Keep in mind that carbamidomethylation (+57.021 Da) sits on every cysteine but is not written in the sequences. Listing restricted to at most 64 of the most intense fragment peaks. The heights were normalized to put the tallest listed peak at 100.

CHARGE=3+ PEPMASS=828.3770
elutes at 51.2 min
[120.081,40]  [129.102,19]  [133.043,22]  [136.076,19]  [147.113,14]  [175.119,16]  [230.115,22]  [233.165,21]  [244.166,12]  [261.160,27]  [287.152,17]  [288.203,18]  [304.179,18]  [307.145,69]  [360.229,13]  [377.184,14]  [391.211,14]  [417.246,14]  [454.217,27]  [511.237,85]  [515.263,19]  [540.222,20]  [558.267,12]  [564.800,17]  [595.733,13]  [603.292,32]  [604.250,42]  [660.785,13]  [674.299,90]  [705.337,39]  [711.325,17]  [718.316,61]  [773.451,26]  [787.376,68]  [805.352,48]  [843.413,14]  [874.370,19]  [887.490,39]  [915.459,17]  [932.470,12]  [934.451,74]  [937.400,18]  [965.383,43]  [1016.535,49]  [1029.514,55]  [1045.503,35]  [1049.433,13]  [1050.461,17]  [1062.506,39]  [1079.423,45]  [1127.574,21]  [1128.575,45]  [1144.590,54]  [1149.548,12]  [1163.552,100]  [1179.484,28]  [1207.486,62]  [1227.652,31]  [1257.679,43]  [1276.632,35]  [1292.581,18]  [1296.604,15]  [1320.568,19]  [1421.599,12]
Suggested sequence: FRSPDDSCNQLTQFLYGFCK, 99%
Calculated monoisotopic mass: 2482.1046 Da | Mass error: +1.9 ppm | Share of listed intensity explained: 64% | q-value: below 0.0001 | From protein: Glycogen [starch] synthase, liver (Gys2, Q8VCB3) | Residues: 557-576 | Species: Mus musculus | Precursor neutral mass: 2482.109 Da
Assigned peaks:
[120.081,40] [imm. F]  [129.102,19] [y_1-H2O+]  [133.043,22] [imm. C(cam)]  [136.076,19] [imm. Y]  [147.113,14] [y_1+]  [175.119,16] [?]  [230.115,22] [internal-TQ]  [233.165,21] [internal-FL-CO]  [244.166,12] [?]  [261.160,27] [internal-FL]  [287.152,17] [b_2-NH3+]  [288.203,18] [?]  [304.179,18] [b_2+]  [307.145,69] [y_2+]  [360.229,13] [?]  [377.184,14] [internal-TQF]  [391.211,14] [b_3+]  [417.246,14] [?]  [454.217,27] [y_3+]  [511.237,85] [y_4+]  [515.263,19] [?]  [540.222,20] [b_9++]  [558.267,12] [?]  [564.800,17] [?]  [595.733,13] [b_10-NH3++]  [603.292,32] [b_5+]  [604.250,42] [b_10++]  [660.785,13] [b_11++]  [674.299,90] [y_5+]  [705.337,39] [?]  [711.325,17] [?]  [718.316,61] [b_6+]  [773.451,26] [?]  [787.376,68] [y_6+]  [805.352,48] [b_7+]  [843.413,14] [?]  [874.370,19] [?]  [887.490,39] [?]  [915.459,17] [?]  [932.470,12] [?]  [934.451,74] [y_7+]  [937.400,18] [?]  [965.383,43] [b_8+]  [1016.535,49] [?]  [1029.514,55] [?]  [1045.503,35] [?]  [1049.433,13] [?]  [1050.461,17] [?]  [1062.506,39] [y_8+]  [1079.423,45] [b_9+]  [1127.574,21] [?]  [1128.575,45] [?]  [1144.590,54] [?]  [1149.548,12] [?]  [1163.552,100] [y_9+]  [1179.484,28] [a_10+]  [1207.486,62] [b_10+]  [1227.652,31] [?]  [1257.679,43] [?]  [1276.632,35] [y_10+]  [1292.581,18] [a_11+]  [1296.604,15] [?]  [1320.568,19] [b_11+]  [1421.599,12] [b_12+]
Probable co-eluting peptide: SVYAHFPINVVIQENGSLVEIR [z=3] - y_1+ 175.12, y_2+ 288.20, y_3+ 417.25, b_5+ 558.27, b_6+ 705.34, y_7+ 773.45, y_9+ 1016.54, b_9+ 1029.51, b_11+ 1227.65, y_11+ 1257.68

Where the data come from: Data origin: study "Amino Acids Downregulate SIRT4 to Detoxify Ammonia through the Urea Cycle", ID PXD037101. Taxon: Mus musculus. Protein cleavage by trypsin. Fragmentation by HCD; spectra measured on Orbitrap Fusion Lumos.